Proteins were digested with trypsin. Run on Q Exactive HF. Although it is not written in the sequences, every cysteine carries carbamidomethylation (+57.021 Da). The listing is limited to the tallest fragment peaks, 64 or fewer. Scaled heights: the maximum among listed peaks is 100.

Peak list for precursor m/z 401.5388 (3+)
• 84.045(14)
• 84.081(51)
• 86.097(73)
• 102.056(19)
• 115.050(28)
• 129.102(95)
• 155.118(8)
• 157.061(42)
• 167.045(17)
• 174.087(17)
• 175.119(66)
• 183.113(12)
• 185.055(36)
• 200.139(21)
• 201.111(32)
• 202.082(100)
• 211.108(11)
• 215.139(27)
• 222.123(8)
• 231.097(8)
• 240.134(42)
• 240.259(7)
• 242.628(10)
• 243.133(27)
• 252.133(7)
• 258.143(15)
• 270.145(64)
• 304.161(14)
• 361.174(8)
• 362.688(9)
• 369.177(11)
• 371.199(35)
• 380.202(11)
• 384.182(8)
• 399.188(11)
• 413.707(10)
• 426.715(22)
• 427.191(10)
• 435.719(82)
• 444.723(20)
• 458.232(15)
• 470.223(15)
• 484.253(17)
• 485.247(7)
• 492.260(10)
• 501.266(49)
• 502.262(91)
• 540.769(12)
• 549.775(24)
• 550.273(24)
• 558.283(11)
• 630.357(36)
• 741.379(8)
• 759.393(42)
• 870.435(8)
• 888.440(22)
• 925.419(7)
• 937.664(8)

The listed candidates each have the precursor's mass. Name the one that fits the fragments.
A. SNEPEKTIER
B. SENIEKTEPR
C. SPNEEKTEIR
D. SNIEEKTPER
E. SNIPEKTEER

The answer is D.

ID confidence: almost certain, 99%
Assignments: 202.082 is b(2); 502.262 is y(4); 435.719 is y(7)-H2O 2+; 86.097 is Imm-L/I; 175.119 is y(1); 84.081 is Imm-K-NH3; 501.266 is y(8) 2+; 240.134 is internal-EK-H2O; 759.393 is y(6); 185.055 is b(2)-NH3; 630.357 is y(5); 371.199 is y(6)-H2O 2+; 201.111 is y(3) 2+; 243.133 is internal-IE; 215.139 is internal-IE-CO; 550.273 is y(9)-NH3 2+ isotope; 549.775 is y(9)-NH3 2+; 888.440 is y(7); 444.723 is y(7) 2+; 102.056 is Imm-E; 174.087 is a(2); 484.253 is y(4)-H2O; 258.143 is internal-EK; 84.045 is Imm-E-H2O; 304.161 is y(2); 558.283 is y(9) 2+; 380.202 is y(6) 2+; 242.628 is y(4)-H2O 2+; 492.260 is y(8)-H2O 2+; 870.435 is y(7)-H2O; 384.182 is y(3)-NH3; 741.379 is y(6)-H2O